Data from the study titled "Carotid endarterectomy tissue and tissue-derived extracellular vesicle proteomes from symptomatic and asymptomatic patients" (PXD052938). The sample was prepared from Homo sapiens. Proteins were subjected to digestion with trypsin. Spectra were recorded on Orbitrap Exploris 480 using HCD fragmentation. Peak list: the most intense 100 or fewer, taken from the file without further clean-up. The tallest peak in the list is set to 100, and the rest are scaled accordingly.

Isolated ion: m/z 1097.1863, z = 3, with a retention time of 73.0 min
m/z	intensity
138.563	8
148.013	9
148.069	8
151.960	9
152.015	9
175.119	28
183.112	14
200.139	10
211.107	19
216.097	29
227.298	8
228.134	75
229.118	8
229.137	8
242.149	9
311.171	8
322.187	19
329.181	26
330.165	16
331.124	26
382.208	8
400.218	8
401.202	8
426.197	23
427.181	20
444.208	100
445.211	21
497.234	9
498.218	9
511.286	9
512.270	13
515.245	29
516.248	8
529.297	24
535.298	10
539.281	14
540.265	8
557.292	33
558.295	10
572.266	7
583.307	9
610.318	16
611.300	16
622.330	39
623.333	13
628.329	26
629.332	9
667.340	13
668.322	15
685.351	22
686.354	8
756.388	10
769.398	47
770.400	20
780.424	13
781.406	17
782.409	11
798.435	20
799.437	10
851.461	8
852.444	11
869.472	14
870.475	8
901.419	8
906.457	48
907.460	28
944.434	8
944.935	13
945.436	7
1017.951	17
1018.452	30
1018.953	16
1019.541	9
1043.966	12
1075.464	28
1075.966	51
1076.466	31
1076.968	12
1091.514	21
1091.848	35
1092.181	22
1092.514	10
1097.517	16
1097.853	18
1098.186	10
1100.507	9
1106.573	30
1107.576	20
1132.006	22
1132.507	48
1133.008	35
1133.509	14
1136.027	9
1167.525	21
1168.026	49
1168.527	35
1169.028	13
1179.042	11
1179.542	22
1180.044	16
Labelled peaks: 175.119 y1+, 200.139 a2+, 211.107 b2-NH3+, 216.097 internal NT, 228.134 b2+, 229.118 internal DI, 229.137 b2+ M+1, 242.149 internal IAG, 311.171 b3-H2O+, 322.187 y2+, 329.181 b3+, 330.165 internal TDI, 331.124 internal NTD, 401.202 internal TDIA, 426.197 b4-H2O+, 427.181 b4-NH3+, 444.208 b4+, 445.211 b4+ M+1, 529.297 a5+, 535.298 y4+, 539.281 b5-H2O+, 540.265 b5-NH3+, 557.292 b5+, 558.295 b5+ M+1, 610.318 b6-H2O+, 611.300 y10++, 622.330 y5+, 623.333 y5+ M+1, 628.329 b6+, 629.332 b6+ M+1, 667.340 b7-H2O+, 668.322 b7-NH3+, 685.351 b7+, 686.354 b7+ M+1, 769.398 y6+, 770.400 y6+ M+1, 780.424 b8-H2O+, 781.406 b8-NH3+, 782.409 b8-NH3+ M+1, 798.435 b8+, 799.437 b8+ M+1, 851.461 b9-H2O+, 852.444 b9-NH3+, 869.472 b9+, 870.475 b9+ M+1, 906.457 y7+, 907.460 y7+ M+1, 944.434 y16++, 944.935 y16++ M+1, 945.436 y16++ M+2, 1017.951 y17++, 1018.452 y17++ M+1, 1018.953 y17++ M+2, 1019.541 y8+, 1075.464 y18++, 1075.966 y18++ M+1, 1076.466 y18++ M+2, 1076.968 y18++ M+3, 1091.514 precursor-NH3+++, 1091.848 precursor-NH3+++ M+1, 1092.181 precursor-NH3+++ M+2, 1092.514 precursor-NH3+++ M+3, 1106.573 y9+, 1107.576 y9+ M+1, 1132.006 y19++, 1132.507 y19++ M+1, 1133.008 y19++ M+2, 1133.509 y19++ M+3, 1167.525 y20++, 1168.026 y20++ M+1, 1168.527 y20++ M+2, 1169.028 y20++ M+3
Top candidate: LNTDIAGLASAIDM(ox)STNYNSDSLHFSNVFR
Confidence: very strong, 99%
Modified residues: oxidation on M14
Precursor mass error: +0.4 ppm
Bonds covered: 22 of 29
Order not fixed by the main ion series: L1-N2, S15-S20, N27-V28